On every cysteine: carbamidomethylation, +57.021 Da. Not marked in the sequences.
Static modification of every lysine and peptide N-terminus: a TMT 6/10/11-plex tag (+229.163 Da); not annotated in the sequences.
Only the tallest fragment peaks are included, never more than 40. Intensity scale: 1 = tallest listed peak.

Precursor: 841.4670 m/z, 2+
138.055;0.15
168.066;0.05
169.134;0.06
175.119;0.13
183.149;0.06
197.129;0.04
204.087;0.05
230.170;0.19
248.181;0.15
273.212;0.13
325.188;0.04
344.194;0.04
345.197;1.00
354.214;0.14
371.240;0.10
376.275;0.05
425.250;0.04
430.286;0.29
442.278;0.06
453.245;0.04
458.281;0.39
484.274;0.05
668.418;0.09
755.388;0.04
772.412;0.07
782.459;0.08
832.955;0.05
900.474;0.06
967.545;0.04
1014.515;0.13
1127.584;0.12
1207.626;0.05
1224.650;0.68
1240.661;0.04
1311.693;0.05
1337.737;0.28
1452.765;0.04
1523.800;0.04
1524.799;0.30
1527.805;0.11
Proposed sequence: DIPLNQGCLAPVR (prob. 0.99)
Modifications: only the fixed ones; Elemental formula: C70[13C]4H125N20[15N]O21S; Calculated mass: 1680.9184 Da; Protein match: 5-oxoprolinase (OPLAH, O14841); Residues: 1046-1058; Residues the ladder does not order: P3-L4, C8-L9, P11-V12
Peak labels: 169.134 = int(PV-28); 175.119 = y1; 197.129 = int(PV); 230.170 = intact tag; 325.188 = int(PLN); 345.197 = b1; 354.214 = y3-17; 371.240 = y3; 425.250 = y4-17; 430.286 = a2; 442.278 = y4; 453.245 = int(PLNQ); 458.281 = b2; 668.418 = b4; 755.388 = y7-17; 772.412 = y7; 782.459 = b5; 832.955 = precursor-17^2; 900.474 = y8; 967.545 = b7; 1014.515 = y9; 1207.626 = y11-17; 1224.650 = y11; 1240.661 = b9; 1311.693 = b10; 1337.737 = y12

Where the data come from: Species: Homo sapiens. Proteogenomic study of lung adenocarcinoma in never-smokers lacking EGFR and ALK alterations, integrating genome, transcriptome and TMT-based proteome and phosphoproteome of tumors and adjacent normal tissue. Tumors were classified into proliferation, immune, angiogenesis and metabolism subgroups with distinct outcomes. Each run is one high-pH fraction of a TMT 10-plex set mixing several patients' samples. The sample: material: lung tissue; clinical group: never-smoker lung adenocarcinoma without EGFR or ALK alteration; extract: tryptic peptides, high-pH reversed-phase fraction, global proteome; fraction: 17. Digestion of the proteins employed trypsin. How were the spectra acquired? On Q Exactive, using HCD.